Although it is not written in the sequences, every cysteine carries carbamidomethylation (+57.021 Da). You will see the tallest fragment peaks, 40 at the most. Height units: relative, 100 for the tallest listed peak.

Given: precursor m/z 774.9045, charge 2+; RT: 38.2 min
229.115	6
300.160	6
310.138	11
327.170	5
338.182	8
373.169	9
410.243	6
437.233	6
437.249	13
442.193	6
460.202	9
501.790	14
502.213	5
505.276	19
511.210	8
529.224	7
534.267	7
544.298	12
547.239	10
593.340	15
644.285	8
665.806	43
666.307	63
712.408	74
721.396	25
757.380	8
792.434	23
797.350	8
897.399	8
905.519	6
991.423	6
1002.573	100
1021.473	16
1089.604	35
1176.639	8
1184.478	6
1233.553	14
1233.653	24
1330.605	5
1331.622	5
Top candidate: SDLGSSPLAQGVVYR
Posterior probability: 99%
Mods: none
Theoretical neutral mass: 1547.7944 Da
Matched intensity: 50%
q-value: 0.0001
Fragment annotation:
ion	m/z
y2	338.18
b4	373.17
int. PLAQ	410.24
y3	437.25
b5-H2O	442.19
b5	460.20
y9 2+	501.79
b6-H2O	529.22
b6	547.24
y5	593.34
b7	644.29
y6	721.40
b8	757.38
y7	792.43
y8	905.52
y9	1002.57
y10	1089.60
y11	1176.64
y12	1233.65
Probable second peptide in the scan: TNPPDPFQDSWNK (2+), giving y4 534.27, y8 1021.47, y10 1233.55, y11 1330.61

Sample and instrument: The sample originates from Arabidopsis thaliana. Recorded for this sample: extract: IgG bead affinity purification, in-gel tryptic digest. The peptides result from digestion with trypsin. Instrument of acquisition: maXis.